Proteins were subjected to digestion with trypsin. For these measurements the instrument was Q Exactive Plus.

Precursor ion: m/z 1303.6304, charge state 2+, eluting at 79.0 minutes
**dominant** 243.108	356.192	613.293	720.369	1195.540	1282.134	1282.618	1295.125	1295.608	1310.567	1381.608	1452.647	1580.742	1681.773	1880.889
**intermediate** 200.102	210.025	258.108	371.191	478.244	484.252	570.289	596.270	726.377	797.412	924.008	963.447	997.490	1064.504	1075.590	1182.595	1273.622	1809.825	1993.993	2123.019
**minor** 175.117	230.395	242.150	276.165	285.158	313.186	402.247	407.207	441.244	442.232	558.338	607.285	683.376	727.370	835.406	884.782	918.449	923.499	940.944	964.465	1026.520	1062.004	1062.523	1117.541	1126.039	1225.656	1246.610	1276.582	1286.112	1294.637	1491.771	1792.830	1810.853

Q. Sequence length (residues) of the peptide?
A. The peptide is 24 residues long.

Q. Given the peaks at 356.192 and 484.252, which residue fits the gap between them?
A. Difference 128.060, in line with glutamine (Q) (residue mass 128.059).

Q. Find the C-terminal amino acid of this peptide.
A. Residue: arginine (R).

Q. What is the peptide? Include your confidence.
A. [Carbamyl]-AQLQEIAQTKAADMTGADIEAMTR
Assignment confidence: very likely

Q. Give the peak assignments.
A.
y1: 175.117
int(AQ): 200.102
int(QL): 242.150
b2: 243.108
int(QE): 258.108
y2: 276.165
int(IAQ): 313.186
b3: 356.192
int(LQE): 371.191
y3: 407.207
int(QEIA): 442.232
y4: 478.244
b4: 484.252
b5-NH3: 596.270
y5: 607.285
b5: 613.293
y6: 720.369
b6: 726.377
b7: 797.412
y7: 835.406
y18^2+: 940.944
y9: 963.447
y19^2+: 997.490
b9: 1026.520
y20^2+: 1062.004
y10: 1064.504
y21-NH3^2+: 1117.541
y21^2+: 1126.039
y22^2+: 1182.595
y11: 1195.540
b11: 1225.656
y23^2+: 1246.610
prec-H2O^2+: 1294.637
prec-NH3^2+: 1295.125
y12: 1310.567
y13: 1381.608
y14: 1452.647
y15: 1580.742
y16: 1681.773
y17-NH3: 1792.830
y17: 1809.825
y18: 1880.889
y19: 1993.993
y20: 2123.019